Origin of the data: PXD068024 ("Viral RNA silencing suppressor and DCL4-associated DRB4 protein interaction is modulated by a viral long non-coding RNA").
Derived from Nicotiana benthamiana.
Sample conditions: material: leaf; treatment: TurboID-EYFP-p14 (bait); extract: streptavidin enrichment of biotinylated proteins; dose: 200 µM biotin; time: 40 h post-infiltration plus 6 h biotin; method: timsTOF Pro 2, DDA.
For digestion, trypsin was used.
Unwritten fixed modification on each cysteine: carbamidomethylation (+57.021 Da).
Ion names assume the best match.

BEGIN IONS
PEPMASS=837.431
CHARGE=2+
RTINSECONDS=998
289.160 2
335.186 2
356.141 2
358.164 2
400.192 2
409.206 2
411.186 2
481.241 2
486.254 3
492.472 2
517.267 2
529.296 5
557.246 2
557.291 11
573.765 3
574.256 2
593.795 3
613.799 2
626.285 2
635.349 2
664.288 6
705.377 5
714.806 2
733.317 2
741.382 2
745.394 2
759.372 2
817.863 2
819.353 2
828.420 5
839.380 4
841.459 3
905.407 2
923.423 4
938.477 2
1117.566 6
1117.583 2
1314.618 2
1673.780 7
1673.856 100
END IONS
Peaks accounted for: y3+ +TSK (335.186); y7+ (705.377); y11+ (1117.566); b4+ (486.254); b5+ +A (557.291); b7+ +PS (741.382); b12++ (613.799); y8-NH3++ (409.206); b3-NH3+ (356.141); a5+ (529.296); precursor-H2O++ (828.420); precursor+ (1673.856)
Putative IDs:
1. KDELAPSVEAGEITSK - 0.90
Mods: none
Chemical formula: C71H120N18O28
Calculated mass: 1672.8519 Da
Explained intensity: 68%
Cleavages seen: 6 of 15
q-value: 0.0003
Residues whose order the peaks leave open: K1-L4, P6-S7, V8-E9, A10-E12, T14-K16